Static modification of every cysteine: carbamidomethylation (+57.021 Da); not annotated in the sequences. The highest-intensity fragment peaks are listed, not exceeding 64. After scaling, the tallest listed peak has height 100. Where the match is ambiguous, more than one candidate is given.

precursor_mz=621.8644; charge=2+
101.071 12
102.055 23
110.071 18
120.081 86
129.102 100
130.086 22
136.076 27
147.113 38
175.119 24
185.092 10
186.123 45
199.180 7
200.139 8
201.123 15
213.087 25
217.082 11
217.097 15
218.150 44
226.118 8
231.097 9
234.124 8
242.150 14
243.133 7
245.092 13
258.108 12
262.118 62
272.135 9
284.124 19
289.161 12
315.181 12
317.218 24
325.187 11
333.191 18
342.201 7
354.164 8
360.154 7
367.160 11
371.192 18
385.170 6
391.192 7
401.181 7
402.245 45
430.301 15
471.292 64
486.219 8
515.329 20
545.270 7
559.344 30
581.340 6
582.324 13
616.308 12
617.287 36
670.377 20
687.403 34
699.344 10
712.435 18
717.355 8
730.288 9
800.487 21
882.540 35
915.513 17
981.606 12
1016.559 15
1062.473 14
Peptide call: FNVGLIQPGAVK 95%
Calculated mass: 1241.7132 Da; Error: +0.8 ppm; Explained intensity: 42%; Bonds covered: 6 of 11; Neutral mass: 1241.714 Da; Residues whose order the peaks leave open: F1-N2, G4-L5, I6-Q7, P8-G9, A10-V11
Assigned peaks: 129.102 [y1-H2O] | 120.081 [F immonium] | 471.292 [y5] | 262.118 [b2] | 147.113 [y1] | 882.540 [y9] | 317.218 [y3] | 130.086 [y1-NH3] | 712.435 [y7] | 333.191 [a3] | 582.324 [y6-NH3] | 245.092 [b2-NH3] | 981.606 [y10] | 101.071 [Q immonium] | 325.187 [int. PGAV] | 234.124 [a2] | 226.118 [int. PGA] | 401.181 [b4-NH3]

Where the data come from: Species listed for the study: Homo sapiens and Mycobacterium tuberculosis H37Rv. Sample details: material: exhaled breath condensate; extract: total protein, trypsin digest. Enzymatic digestion was performed using trypsin. Run on Q Exactive HF-X.